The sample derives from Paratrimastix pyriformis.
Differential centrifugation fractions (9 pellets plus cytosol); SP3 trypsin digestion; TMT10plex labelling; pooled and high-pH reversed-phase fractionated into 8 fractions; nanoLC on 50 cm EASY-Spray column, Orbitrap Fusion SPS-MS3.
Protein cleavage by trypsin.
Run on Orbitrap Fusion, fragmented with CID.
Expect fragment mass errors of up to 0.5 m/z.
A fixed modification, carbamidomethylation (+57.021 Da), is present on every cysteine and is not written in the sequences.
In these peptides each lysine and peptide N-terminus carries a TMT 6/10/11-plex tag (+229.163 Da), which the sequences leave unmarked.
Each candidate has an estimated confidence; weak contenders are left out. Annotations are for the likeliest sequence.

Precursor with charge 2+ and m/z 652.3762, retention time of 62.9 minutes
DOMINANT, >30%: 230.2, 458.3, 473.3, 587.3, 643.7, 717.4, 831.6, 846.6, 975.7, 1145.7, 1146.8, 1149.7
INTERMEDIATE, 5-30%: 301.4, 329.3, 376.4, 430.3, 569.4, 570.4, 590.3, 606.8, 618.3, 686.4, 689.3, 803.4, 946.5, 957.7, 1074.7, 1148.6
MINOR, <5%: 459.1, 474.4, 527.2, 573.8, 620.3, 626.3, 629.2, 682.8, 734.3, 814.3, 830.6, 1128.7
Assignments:
376.4,y1+
473.3,y2+
587.3,y3+
686.4,y4+
846.6,y5+
975.7,y6+
329.3,b1+
458.3,b2+
618.3,b3+
717.4,b4+
831.6,b5+
569.4,y3-H2O+
570.4,y3-NH3+
814.3,b5-NH3+
301.4,a1+
430.3,a2+
590.3,a3+
689.3,a4+
803.4,a5+
643.7,parent-H2O++
459.1,b2+ iso1
474.4,y2+ iso1
Possible identities:
  VECVNPK, probability 99%
Mods: only the fixed ones
Calculated monoisotopic mass: 1302.7372 Da
Precursor error: +0.5 ppm
Bond coverage: 6 of 6
Protein's organism: Paratrimastix pyriformis
Observed mass: 1302.738 Da
Order taken from the database: none